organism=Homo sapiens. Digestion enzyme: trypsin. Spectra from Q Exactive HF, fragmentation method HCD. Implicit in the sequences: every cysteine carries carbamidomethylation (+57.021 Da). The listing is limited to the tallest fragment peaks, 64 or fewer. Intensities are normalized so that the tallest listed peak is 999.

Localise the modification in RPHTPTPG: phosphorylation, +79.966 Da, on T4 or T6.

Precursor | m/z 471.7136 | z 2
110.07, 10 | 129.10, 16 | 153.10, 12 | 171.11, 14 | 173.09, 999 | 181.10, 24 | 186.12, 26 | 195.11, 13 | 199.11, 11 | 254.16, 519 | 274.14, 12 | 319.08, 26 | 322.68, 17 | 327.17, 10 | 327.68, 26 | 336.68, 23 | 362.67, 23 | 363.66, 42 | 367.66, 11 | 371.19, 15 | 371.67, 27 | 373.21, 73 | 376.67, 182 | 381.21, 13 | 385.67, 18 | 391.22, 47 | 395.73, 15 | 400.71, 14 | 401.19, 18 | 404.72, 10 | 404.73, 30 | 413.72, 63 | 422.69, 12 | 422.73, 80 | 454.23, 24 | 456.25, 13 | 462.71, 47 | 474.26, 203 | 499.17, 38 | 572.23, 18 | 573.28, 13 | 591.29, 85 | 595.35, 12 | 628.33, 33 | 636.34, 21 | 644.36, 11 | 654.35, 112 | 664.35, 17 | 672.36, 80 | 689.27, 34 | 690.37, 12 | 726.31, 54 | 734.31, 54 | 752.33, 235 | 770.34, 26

The modified residue is T4: RPHT[Phospho]PTPG. Ion evidence (y3 at 274.14, y4 at 371.19 and b4 at 572.23) fits T4, not T6.

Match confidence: 0.99
Explained peaks:
| m/z | ion |
|---|---|
| 110.07 | Imm-H |
| 171.11 | internal PT-CO |
| 173.09 | y2 |
| 181.10 | internal PT-H2O |
| 199.11 | internal PT |
| 254.16 | b2 |
| 274.14 | y3 |
| 319.08 | internal HT[Phospho] |
| 336.68 | b6-H3PO4^2+ |
| 371.19 | y4 |
| 373.21 | b3-H2O |
| 376.67 | b6-H2O^2+ |
| 385.67 | b6^2+ |
| 391.22 | b3 |
| 422.73 | precursor-H3PO4^2+ |
| 454.23 | y5-H3PO4 |
| 462.71 | precursor-H2O^2+ |
| 474.26 | b4-H3PO4 |
| 572.23 | b4 |
| 591.29 | y6-H3PO4 |
| 672.36 | b6-H3PO4 |
| 689.27 | y6 |
| 752.33 | b6-H2O |
| 770.34 | b6 |